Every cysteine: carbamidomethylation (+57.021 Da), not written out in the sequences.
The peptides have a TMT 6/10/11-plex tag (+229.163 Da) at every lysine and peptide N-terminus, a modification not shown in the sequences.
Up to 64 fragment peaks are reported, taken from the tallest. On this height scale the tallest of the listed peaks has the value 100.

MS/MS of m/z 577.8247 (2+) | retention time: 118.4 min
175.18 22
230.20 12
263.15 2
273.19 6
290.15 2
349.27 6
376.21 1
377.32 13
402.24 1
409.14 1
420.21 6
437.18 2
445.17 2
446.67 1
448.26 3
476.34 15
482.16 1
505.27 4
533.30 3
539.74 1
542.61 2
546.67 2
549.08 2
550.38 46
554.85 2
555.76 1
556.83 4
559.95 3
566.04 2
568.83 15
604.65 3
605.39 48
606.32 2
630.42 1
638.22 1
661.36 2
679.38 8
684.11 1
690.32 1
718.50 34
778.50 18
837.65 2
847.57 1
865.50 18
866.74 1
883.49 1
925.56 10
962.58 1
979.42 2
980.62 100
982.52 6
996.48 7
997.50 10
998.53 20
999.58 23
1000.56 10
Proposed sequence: FVELFDR
ID confidence: firm, 99%
Alternative assignments: none found
Chemical formula: C52[13C]4H84N11[15N]O14
Calculated mass: 1153.6334 Da
Precursor error: +1.2 ppm
Bonds covered: 6 of 6
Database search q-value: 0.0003
Protein match: Coiled-coil domain-containing protein (DUF2037) (PAPYR_3287, A0ABQ8UQC3)
Position in protein: 523-529
Protein's organism: Paratrimastix pyriformis
Ions assigned:
980.62 b(6)
605.39 b(3)
550.38 y(4)
718.50 b(4)
175.18 y(1)
865.50 b(5)
778.50 y(6)
568.83 prec-H2O(2+)
476.34 b(2)
377.32 b(1)
679.38 y(5)
420.21 y(3)-NH3
349.27 a(1)
273.19 y(2)-NH3
448.26 a(2)
533.30 y(4)-NH3
606.32 b(3) iso1
661.36 y(5)-H2O
437.18 y(3)

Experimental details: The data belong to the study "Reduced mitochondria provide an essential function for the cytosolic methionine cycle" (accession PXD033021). The specimen is from Paratrimastix pyriformis. Conditions of this sample: material: cells; tmt channels: differential centrifugation subcellular fractions (LOPIT). Protein digestion was performed with trypsin. Instrument: Orbitrap Fusion; fragmentation: CID. Fragment tolerance: 0.5 m/z.